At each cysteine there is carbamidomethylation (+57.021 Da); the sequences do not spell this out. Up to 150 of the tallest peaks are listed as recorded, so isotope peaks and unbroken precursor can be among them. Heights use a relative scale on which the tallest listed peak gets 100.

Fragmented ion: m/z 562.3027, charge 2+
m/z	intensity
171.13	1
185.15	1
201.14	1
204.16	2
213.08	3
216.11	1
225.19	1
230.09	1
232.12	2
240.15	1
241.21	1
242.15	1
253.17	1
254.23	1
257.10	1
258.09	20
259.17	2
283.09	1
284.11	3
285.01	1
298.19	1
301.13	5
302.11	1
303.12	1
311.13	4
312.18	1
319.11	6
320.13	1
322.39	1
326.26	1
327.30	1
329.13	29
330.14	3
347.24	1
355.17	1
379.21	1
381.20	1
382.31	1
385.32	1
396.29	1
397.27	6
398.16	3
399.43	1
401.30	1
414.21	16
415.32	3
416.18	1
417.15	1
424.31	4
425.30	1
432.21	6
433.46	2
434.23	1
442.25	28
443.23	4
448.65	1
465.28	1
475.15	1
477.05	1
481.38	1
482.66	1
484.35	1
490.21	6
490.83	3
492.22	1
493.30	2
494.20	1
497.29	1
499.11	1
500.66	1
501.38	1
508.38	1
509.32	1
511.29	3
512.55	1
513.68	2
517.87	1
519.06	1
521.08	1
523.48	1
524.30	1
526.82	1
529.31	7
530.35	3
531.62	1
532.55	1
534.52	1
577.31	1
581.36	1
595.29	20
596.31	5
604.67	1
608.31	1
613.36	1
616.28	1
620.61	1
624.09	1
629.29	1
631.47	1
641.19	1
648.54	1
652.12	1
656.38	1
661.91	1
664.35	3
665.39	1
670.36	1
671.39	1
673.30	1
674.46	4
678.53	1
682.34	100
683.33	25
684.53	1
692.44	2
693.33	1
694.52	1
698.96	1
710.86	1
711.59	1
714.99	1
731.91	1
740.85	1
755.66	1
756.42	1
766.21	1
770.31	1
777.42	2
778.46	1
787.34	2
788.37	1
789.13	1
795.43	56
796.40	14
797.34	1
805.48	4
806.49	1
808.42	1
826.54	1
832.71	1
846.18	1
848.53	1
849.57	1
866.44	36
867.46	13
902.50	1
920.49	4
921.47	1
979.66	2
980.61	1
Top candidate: SGLAISYLDGK
Certainty: high, 99%
Chemical formula: C50H82N12O17
Monoisotopic mass: 1122.5921 Da
Precursor mass error: -1.1 ppm
Matched intensity: 80%
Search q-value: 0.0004
Source protein: ATP-dependent 6-phosphofructokinase (pfkA, Q601D3)
Protein positions: 282-292
Species: Mesomycoplasma hyopneumoniae
Neutral mass: 1122.591 Da
Residues the ladder does not order: S1-G2, G10-K11
Peak labels: y6 at 682.34; y7 at 795.43; y8 at 866.44; b4 at 329.13; b5 at 442.25; y6 M+1 at 683.33; b3 at 258.09; y5 at 595.29; y4-H2O or a5 at 414.21; y7 M+1 at 796.40; y8 M+1 at 867.46; b6 at 529.31; y3 at 319.11; y4 at 432.21; y9^2 at 490.21; y5 M+1 at 596.31; b5 M+1 at 443.23; b5-H2O at 424.31; b8 at 805.48; b4-H2O at 311.13; b7-H2O at 674.46; b9 at 920.49; b6-H2O at 511.29; b6 M+1 at 530.35; y2 at 204.16; y9 at 979.66; b8 M+1 at 806.49; b9 M+1 at 921.47; y9 M+1 at 980.61; b5-H2O M+1 at 425.30

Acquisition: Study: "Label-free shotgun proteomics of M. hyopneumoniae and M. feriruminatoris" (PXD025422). Species in the dataset: Mesomycoplasma hyopneumoniae 232 and Mycoplasma feriruminatoris. Whole-proteome label-free shotgun comparison of a slow-growing mycoplasma (M. hyopneumoniae) and a fast-growing one (M. feriruminatoris) to study proteome features linked to growth rate. Cells of each species were grown in their own medium, lysed with urea or SDS buffer, with two biological replicates per condition and species. The sample: strain: 232; material: cells; medium: Hayflick medium without glucose with 0.5% sodium pyruvate; time: 48 h growth. Protease: trypsin. Data were collected with CID fragmentation on LTQ Orbitrap Velos. Fragments were measured at unit resolution, so match them within 0.5 m/z.